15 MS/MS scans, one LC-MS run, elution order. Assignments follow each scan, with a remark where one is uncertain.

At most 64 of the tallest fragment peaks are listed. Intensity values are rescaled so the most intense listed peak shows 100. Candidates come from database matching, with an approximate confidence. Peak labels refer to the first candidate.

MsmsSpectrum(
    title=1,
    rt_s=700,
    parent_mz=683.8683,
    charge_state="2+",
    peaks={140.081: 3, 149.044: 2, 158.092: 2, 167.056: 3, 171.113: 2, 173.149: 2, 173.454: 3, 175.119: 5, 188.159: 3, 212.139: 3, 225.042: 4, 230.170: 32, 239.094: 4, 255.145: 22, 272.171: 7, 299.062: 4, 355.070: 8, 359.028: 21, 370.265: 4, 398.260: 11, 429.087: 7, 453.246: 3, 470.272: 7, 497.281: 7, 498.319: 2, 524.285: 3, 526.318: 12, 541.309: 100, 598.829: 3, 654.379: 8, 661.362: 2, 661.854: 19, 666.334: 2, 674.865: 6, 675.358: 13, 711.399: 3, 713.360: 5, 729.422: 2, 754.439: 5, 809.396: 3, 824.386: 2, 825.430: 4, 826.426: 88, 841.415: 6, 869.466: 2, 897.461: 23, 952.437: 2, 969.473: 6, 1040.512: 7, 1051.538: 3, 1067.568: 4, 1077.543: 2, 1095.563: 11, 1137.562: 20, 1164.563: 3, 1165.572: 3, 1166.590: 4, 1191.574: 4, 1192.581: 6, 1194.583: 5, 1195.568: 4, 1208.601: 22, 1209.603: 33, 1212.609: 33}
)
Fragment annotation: 541.31 (y5); 826.43 (b6); 230.17 (tag ion); 897.46 (b7); 255.15 (y2-NH3); 675.36 (precursor-NH3++); 526.32 (b3); 1095.56 (b9); 398.26 (b2); 654.38 (b4); 272.17 (y2); 470.27 (y4); 1040.51 (y10); 969.47 (y9); 841.42 (y8); 674.87 (precursor-H2O++); 713.36 (y7); 175.12 (y1); 370.27 (a2); 1067.57 (a9); 809.40 (b6-NH3); 524.29 (y5-NH3); 711.40 (b5); 453.25 (y4-NH3); 1077.54 (b9-H2O); 824.39 (y8-NH3); 498.32 (a3); 158.09 (y1-NH3); 869.47 (a7)
Best hit: [+229.1629]-PAQQGDAPTPR
Reliability: 0.99
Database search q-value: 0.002 | Residues whose order the peaks leave open: P8-T9

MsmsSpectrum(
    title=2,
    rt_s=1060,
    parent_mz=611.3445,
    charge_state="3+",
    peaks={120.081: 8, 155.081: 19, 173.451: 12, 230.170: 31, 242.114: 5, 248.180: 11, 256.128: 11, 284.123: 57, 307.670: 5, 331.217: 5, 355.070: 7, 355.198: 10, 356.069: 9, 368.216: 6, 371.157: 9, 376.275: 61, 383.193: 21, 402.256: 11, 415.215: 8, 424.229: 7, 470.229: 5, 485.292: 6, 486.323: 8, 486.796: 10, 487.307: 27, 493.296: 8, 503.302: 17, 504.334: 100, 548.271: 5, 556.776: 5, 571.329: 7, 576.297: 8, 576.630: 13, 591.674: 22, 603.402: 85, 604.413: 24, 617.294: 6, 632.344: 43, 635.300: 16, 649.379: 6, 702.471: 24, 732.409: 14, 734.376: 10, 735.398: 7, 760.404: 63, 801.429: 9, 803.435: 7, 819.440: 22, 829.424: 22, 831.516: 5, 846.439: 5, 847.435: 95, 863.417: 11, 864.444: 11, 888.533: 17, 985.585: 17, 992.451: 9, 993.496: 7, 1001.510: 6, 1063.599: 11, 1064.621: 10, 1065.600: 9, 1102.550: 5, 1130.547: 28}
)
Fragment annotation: 504.33 (y2); 847.44 (b6); 603.40 (y3); 760.40 (b5); 376.28 (y1); 284.12 (int(PGE)); 632.34 (b4); 230.17 (tag ion); 1130.55 (b9); 487.31 (y2-NH3); 702.47 (y4); 819.44 (a6); 829.42 (b6-H2O); 383.19 (int(PGEV)); 155.08 (int(PG)); 503.30 (b3); 985.59 (y7); 888.53 (y6); 732.41 (a5); 402.26 (b2); 371.16 (int(SPGE)); 486.32 (y2-H2O); 493.30 (y7++); 485.29 (b3-H2O); 1001.51 (b8); 1102.55 (a9); 331.22 (b1); 831.52 (y5); 242.11 (int(SPG))
Best hit: [+229.1629]-TATEQSPGEVVQK[+229.1629]
Reliability: 0.99
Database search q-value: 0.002 | Peptide ends: one end was not made by the enzyme | Residues whose order the peaks leave open: none

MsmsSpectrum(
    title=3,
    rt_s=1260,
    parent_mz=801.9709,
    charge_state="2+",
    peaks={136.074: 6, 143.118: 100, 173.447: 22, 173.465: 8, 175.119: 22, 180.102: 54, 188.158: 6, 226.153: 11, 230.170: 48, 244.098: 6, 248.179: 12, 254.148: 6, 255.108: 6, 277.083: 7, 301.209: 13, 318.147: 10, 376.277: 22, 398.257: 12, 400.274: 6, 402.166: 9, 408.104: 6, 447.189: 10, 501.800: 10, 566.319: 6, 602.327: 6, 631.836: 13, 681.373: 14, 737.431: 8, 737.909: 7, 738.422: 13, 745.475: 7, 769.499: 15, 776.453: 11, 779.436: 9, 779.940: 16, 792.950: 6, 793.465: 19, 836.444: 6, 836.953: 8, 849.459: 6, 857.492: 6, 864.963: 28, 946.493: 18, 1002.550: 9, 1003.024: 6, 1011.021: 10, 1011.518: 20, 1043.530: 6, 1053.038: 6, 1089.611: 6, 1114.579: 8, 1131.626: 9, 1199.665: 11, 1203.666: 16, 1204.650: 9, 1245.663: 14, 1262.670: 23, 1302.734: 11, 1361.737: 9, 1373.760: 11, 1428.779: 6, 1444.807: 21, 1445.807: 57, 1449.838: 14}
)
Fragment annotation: 230.17 (tag ion); 376.28 (y1); 793.47 (precursor-NH3++); 1203.67 (y8); 301.21 (b1); 1302.73 (y9); 1114.58 (b8); 602.33 (y8++); 1089.61 (y7); 792.95 (precursor-H2O++); 849.46 (b6); 400.27 (b2)
Best hit: [+229.1629]-AVNALEQHIK[+229.1629] + a sodium ion in place of a proton (+21.982 Da) (site open)
Reliability: 0.40

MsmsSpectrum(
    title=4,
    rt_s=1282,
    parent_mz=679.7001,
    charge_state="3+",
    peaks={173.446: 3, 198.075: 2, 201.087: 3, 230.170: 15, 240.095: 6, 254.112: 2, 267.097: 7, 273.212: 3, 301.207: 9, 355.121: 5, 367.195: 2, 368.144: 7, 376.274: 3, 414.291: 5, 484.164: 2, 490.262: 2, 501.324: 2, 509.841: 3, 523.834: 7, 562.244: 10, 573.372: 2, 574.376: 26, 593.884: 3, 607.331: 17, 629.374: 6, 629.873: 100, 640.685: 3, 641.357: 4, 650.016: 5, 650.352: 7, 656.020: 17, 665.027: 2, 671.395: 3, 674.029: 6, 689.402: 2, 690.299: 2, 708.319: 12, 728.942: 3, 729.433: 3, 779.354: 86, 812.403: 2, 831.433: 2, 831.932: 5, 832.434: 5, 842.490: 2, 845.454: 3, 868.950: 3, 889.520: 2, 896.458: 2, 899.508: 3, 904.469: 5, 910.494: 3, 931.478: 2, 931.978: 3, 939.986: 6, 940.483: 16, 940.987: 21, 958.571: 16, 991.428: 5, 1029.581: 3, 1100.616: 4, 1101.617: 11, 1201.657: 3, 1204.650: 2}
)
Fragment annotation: 629.87 (b8++); 779.35 (y7); 230.17 (tag ion); 562.24 (int(PVVED[+21.9819])); 301.21 (b1); 523.83 (b6++); 674.03 (precursor-NH3+++); 355.12 (y3); 991.43 (y9); 414.29 (b2); 868.95 (y14++); 910.49 (b13++); 273.21 (a1); 671.40 (b5-H2O); 201.09 (y2-NH3); 501.32 (b3); 812.40 (y13++); 689.40 (b5); 484.16 (y4)
Best hit: [+229.1629]-ALSTSK[+229.1629]PDPVVEDQA and a sodium ion in place of a proton (+21.982 Da), position not fixed by the fragments
Reliability: 0.90

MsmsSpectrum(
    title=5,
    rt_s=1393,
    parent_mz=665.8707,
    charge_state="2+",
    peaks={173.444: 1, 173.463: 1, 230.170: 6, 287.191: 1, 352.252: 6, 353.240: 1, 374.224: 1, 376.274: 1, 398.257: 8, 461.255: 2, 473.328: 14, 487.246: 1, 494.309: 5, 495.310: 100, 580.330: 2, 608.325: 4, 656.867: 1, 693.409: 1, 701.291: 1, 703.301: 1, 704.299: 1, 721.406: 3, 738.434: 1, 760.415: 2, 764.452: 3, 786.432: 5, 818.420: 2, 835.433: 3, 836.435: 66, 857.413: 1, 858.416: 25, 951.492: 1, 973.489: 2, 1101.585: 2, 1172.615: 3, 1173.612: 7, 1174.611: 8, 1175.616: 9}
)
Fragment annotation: 858.42 (b6); 473.33 (y2); 230.17 (tag ion); 608.33 (b4); 721.41 (b5); 580.33 (a4); 461.26 (b3); 656.87 (precursor-H2O++); 376.27 (y1); 374.22 (b2); 287.19 (b1); 693.41 (a5)
Best hit: [+229.1629]-GSSFLDPK[+229.1629] plus a sodium ion in place of a proton (+21.982 Da), site not determined
Reliability: 0.90

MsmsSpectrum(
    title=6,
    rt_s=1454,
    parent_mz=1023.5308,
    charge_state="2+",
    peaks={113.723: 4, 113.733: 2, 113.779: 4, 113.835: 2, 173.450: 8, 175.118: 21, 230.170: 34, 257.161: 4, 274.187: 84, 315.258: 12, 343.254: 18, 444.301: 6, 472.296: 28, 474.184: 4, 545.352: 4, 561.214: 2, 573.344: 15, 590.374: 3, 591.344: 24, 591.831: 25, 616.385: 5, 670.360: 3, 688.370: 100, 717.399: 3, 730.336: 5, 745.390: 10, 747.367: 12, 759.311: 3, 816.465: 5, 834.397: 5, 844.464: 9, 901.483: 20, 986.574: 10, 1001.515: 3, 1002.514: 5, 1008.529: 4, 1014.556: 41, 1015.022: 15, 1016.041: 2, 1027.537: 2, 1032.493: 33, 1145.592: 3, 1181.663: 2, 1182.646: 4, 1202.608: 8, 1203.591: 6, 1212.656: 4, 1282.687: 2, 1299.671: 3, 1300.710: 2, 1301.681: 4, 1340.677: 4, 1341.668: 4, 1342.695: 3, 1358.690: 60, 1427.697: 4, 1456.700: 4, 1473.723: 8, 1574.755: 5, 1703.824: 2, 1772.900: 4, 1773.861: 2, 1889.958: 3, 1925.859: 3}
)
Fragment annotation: 688.37 (b4); 274.19 (y2); 1358.69 (y14); 1014.56 (b8); 230.17 (tag ion); 1032.49 (y10); 472.30 (b2); 175.12 (y1); 901.48 (b7); 343.25 (b1); 1015.02 (precursor-NH3++); 573.34 (b3); 747.37 (y7); 315.26 (a1); 986.57 (a8); 745.39 (b5); 844.46 (b6); 1202.61 (y12); 1473.72 (y15); 444.30 (a2); 1574.76 (y16); 730.34 (y7-NH3); 816.47 (a6); 834.40 (y8); 1456.70 (y15-NH3); 1341.67 (y14-NH3); 474.18 (int(PSSSD)); 1340.68 (y14-H2O); 1772.90 (b16); 545.35 (a3); 1301.68 (y13); 257.16 (y2-NH3); 1212.66 (b10); 717.40 (a5); 670.36 (b4-H2O); 1145.59 (y11); 1703.82 (y17); 1282.69 (b11-NH3)
Best hit: [+229.1629]-LETN[+0.9840]GVGLPTSPSSSDVR
Reliability: 0.99
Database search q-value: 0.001 | Residues whose order the peaks leave open: P9-T10, P12-D16

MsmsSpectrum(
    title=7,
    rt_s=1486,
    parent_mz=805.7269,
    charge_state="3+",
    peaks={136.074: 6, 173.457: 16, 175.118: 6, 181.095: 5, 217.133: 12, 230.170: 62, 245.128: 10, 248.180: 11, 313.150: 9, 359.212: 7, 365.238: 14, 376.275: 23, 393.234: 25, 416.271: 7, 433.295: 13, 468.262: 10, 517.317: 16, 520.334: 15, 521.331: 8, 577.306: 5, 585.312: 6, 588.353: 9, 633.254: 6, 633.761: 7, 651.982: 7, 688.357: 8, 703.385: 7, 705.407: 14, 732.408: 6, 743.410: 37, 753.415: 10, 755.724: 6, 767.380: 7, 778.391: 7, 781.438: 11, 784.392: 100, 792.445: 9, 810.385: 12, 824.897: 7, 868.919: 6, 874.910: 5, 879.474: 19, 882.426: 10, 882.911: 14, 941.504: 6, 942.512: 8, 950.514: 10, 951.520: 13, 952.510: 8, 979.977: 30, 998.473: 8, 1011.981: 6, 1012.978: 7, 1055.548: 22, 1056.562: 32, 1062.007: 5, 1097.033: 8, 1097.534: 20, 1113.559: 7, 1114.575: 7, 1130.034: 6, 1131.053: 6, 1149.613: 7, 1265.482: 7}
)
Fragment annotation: 784.39 (precursor-CH4SO+++); 230.17 (tag ion); 979.98 (y15-CH4SO++); 393.23 (b1); 376.28 (y1); 365.24 (a1); 882.43 (b13++); 588.35 (y3-CH4SO); 824.90 (b12++); 703.39 (y4-CH4SO); 767.38 (y4); 732.41 (b4); 136.07 (Y immonium); 1011.98 (y15++)
Best hit: [+229.1629]-YPIEHGVVSNWDDM[+15.9949]EK[+229.1629] and a sodium ion in place of a proton (+21.982 Da), position not fixed by the fragments
Reliability: 0.30

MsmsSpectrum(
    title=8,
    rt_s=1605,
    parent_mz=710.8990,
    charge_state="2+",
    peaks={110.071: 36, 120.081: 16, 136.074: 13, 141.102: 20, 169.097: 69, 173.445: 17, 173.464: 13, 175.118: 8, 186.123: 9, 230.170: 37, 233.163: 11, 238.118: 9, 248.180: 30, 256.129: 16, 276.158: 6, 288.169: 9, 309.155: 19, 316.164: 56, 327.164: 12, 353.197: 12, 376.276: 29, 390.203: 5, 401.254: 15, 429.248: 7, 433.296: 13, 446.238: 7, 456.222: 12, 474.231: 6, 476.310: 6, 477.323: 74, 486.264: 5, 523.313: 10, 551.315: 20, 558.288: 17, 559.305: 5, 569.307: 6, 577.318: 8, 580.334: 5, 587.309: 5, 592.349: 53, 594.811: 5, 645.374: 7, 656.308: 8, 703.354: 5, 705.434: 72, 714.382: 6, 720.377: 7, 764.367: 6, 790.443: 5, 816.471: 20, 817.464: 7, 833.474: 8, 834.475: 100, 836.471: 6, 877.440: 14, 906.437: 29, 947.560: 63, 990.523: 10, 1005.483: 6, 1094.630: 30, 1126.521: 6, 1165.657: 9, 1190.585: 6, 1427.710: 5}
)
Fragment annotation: 834.48 (y5); 477.32 (y2); 705.43 (y4); 169.10 (int(AP)); 947.56 (y6); 316.16 (int(PAF)); 592.35 (y3); 230.17 (tag ion); 1094.63 (y7); 376.28 (y1); 816.47 (y5-H2O); 141.10 (int(AP-CO)); 309.16 (b4-H2O); 558.29 (int(PAFIE)); 256.13 (b3); 120.08 (F immonium); 456.22 (b5-H2O); 327.16 (b4); 238.12 (b3-H2O); 1165.66 (y8); 446.24 (a5); 429.25 (int(PAFI)); 569.31 (b6-H2O); 474.23 (b5); 390.20 (int(FIE))
Best hit: SAPAFIELDTK[+229.1629]
Reliability: 0.99
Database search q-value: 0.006 | Residues whose order the peaks leave open: S1-P3

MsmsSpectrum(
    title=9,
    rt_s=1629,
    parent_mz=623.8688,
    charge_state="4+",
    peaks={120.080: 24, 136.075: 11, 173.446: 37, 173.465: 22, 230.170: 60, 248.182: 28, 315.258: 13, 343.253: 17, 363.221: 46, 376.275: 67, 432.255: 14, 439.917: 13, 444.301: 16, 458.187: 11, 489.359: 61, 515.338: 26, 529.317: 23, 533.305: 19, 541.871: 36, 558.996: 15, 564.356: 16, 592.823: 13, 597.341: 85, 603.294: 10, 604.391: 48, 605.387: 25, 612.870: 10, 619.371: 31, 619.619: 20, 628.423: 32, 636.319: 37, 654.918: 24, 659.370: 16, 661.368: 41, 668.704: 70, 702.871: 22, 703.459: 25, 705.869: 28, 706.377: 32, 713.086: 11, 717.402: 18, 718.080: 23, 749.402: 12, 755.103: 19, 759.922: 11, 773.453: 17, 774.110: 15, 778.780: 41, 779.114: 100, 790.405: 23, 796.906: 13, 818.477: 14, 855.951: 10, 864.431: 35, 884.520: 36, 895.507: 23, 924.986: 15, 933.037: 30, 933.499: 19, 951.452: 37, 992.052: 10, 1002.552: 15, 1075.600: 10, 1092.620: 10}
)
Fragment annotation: nothing assigned
Best hit: unassigned

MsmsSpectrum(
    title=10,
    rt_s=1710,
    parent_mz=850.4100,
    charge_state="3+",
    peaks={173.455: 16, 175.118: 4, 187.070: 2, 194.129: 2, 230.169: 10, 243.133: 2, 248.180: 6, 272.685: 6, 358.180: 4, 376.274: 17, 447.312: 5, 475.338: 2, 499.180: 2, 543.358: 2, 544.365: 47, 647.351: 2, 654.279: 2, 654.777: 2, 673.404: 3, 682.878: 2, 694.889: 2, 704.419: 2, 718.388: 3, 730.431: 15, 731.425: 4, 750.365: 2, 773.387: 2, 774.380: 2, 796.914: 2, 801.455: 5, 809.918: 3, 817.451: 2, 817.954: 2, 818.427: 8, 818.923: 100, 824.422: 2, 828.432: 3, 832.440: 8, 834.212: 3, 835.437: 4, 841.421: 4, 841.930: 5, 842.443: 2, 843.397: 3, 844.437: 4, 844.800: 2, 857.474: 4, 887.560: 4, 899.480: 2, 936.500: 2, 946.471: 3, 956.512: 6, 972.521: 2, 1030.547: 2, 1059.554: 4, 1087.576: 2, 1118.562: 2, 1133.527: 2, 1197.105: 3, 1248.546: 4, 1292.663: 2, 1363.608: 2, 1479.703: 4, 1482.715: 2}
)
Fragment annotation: 544.37 (y3); 376.27 (y1); 730.43 (y5); 230.17 (tag ion); 272.69 (y3++); 447.31 (y2); 801.46 (y6); 1248.55 (b12); 1059.55 (y9); 358.18 (int(PIM[+15.9949])); 673.40 (y4); 972.52 (y8)
Best hit: MGINPIM[+15.9949]MSAGELESGNAGEPAK[+229.1629]
Reliability: 0.40
Next best: MGINPIMM[+15.9949]SAGELESGNAGEPAK[+229.1629], 0.35; M[+15.9949]GINPIMMSAGELESGNAGEPAK[+229.1629], 0.15
The fragments leave the site open.

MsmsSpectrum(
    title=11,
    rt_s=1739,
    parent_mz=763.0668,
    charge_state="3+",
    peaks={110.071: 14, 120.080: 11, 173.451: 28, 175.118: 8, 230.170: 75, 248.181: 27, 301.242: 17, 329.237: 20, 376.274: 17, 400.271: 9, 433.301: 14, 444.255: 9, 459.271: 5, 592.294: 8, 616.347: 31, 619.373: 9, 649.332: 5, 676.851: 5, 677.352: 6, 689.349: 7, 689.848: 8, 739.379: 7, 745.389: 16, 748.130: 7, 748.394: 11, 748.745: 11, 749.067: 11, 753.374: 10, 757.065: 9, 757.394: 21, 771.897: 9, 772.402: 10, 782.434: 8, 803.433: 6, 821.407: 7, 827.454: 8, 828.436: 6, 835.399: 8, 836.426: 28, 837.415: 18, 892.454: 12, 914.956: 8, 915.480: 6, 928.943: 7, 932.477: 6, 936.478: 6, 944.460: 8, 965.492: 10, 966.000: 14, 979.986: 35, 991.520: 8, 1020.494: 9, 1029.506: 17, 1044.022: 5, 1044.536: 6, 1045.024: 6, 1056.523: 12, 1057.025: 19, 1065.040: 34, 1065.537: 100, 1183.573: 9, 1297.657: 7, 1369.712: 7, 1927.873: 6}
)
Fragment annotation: nothing assigned
Best hit: no reliable match

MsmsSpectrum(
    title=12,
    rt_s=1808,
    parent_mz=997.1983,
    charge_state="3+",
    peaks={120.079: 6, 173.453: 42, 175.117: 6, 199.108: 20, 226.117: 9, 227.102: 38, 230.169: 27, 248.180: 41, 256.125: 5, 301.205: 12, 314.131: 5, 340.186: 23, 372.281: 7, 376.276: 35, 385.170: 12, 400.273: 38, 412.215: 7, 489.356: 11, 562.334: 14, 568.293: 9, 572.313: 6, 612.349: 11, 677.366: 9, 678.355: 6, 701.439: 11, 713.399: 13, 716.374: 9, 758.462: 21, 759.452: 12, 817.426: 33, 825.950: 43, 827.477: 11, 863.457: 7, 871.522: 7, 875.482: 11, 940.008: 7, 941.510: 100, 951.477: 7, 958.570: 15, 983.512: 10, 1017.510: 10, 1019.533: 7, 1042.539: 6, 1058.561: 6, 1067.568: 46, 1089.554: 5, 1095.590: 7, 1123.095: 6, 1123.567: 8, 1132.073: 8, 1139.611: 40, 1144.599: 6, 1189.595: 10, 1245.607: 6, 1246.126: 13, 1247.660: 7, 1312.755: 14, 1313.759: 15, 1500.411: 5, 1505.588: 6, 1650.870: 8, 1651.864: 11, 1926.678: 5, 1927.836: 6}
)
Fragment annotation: 376.28 (y1); 817.43 (b6); 230.17 (tag ion); 758.46 (y5); 1313.76 (y11 isotope); 958.57 (y7); 1312.76 (y11); 701.44 (y4); 489.36 (y2); 716.37 (b5); 1042.54 (b8); 572.31 (b3); 120.08 (F immonium)
Best hit: [+229.1629]-NLN[+0.9840]GSTPQTTSFAQPSGISLGPDLK[+229.1629]
Reliability: 0.70
Next best: [+229.1629]-N[+0.9840]LNGSTPQTTSFAQPSGISLGPDLK[+229.1629], 0.20
The fragments leave the site open.

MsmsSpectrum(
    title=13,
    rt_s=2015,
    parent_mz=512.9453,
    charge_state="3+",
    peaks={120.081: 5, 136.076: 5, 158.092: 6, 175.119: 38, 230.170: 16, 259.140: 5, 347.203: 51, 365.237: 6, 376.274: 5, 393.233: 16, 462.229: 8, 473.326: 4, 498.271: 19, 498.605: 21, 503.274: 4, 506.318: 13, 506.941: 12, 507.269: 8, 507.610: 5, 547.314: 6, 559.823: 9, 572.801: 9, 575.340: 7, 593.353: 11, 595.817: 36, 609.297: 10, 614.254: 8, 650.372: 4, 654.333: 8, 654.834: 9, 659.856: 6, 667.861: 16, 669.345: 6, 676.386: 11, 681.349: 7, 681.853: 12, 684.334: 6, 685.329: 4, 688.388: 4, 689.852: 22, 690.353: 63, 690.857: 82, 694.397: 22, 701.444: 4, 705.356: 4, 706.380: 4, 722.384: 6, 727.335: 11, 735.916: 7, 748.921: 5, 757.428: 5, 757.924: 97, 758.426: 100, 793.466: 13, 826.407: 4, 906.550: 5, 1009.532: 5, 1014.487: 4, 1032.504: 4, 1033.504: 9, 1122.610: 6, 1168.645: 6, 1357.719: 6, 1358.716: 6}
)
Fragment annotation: 347.20 (y3); 175.12 (y1); 694.40 (b4); 230.17 (tag ion); 393.23 (b1); 506.32 (b2); 793.47 (b5); 506.94 (precursor-H2O+++); 676.39 (b4-H2O); 727.34 (y6-NH3); 593.35 (b3); 572.80 (y10++); 614.25 (y5-NH3); 507.27 (precursor-NH3+++); 575.34 (b3-H2O); 365.24 (a1); 158.09 (y1-NH3); 136.08 (Y immonium); 906.55 (b6); 120.08 (F immonium); 259.14 (y2-NH3); 1014.49 (y9-NH3); 826.41 (y7-NH3)
Best hit: [+229.1629]-YLSTVLFDATR and a sodium ion in place of a proton (+21.982 Da), position not fixed by the fragments
Reliability: 0.90

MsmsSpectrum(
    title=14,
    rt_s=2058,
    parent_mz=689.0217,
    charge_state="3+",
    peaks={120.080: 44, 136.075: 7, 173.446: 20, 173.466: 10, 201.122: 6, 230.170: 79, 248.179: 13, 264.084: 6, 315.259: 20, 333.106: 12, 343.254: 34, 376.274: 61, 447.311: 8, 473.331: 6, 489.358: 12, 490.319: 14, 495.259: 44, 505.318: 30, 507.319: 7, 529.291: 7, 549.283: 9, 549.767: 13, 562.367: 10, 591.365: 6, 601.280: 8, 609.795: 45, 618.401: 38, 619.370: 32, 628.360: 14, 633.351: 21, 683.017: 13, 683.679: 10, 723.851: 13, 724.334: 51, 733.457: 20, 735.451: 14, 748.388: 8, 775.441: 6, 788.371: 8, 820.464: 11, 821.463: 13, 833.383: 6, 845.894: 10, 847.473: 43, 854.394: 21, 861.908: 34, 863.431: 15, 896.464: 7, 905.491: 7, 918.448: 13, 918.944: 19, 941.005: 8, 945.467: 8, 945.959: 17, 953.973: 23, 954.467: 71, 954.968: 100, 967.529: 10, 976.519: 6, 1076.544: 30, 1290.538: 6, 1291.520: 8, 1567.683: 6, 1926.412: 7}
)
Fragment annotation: 230.17 (tag ion); 376.27 (y1); 609.80 (y8++); 120.08 (F immonium); 847.47 (b5); 618.40 (y3); 861.91 (y12++); 343.25 (b1); 619.37 (b3); 505.32 (y2); 315.26 (a1); 490.32 (b2); 683.02 (precursor-H2O+++); 723.85 (y10++); 820.46 (y5); 967.53 (y6); 788.37 (y11++); 601.28 (y8-NH3++); 591.37 (a3)
Best hit: [+229.1629]-IFEIDNDFSDLEK[+229.1629], carrying a sodium ion in place of a proton (+21.982 Da) at an undetermined site
Reliability: 0.90

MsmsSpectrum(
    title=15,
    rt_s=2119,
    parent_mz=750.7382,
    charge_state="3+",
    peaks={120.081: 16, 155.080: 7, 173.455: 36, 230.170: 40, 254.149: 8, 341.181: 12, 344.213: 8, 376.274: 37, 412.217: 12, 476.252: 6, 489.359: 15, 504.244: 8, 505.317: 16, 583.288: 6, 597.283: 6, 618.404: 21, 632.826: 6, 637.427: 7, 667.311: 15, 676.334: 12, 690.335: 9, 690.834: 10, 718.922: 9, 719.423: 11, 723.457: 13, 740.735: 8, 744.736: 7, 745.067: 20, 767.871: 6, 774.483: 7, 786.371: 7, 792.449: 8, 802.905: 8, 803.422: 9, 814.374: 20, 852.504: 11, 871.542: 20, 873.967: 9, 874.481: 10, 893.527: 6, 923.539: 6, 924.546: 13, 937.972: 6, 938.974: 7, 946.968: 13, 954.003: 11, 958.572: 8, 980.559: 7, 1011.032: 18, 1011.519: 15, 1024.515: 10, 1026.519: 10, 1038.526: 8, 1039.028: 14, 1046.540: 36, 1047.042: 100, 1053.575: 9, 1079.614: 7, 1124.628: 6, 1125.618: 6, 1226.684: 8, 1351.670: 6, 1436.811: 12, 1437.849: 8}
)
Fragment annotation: nothing assigned
Best hit: no reliable match

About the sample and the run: This sample is of Arabidopsis thaliana origin. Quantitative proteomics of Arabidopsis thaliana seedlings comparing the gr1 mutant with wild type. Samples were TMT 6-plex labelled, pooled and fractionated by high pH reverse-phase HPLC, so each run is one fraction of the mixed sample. The sample: material: seedling. Protease: trypsin. Spectra were recorded on Q Exactive using HCD fragmentation.